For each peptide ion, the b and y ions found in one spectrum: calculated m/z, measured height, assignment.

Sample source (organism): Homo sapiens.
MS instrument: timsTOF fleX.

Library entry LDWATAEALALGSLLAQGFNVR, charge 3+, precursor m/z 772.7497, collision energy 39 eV
1017.584 <999> "y9"
1042.520 <915> "b10"
865.483 <873> "y17++"
904.500 <736> "y8"
1161.637 <610> "y11"
720.379 <579> "y6"
673.383 <558> "y13++"
791.416 <505> "y7"
858.399 <400> "b8"
1044.565 <400> "y20++"
971.483 <315> "b9"

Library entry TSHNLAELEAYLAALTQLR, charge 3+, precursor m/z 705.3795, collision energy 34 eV
995.479 <999> "b9"
1048.615 <758> "y9"
1066.516 <634> "b10"
1119.652 <311> "y10"
885.552 <295> "y8"
1229.580 <279> "b11"
866.437 <236> "b8"
624.310 <156> "b6"
772.468 <129> "y7"

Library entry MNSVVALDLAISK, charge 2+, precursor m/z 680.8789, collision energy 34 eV
929.567 <999> "y9"
830.498 <662> "y8"
1028.635 <662> "y10"
1014.529 <593> "b10"
830.408 <546> "b8"
943.492 <511> "b9"
1115.667 <128> "y11"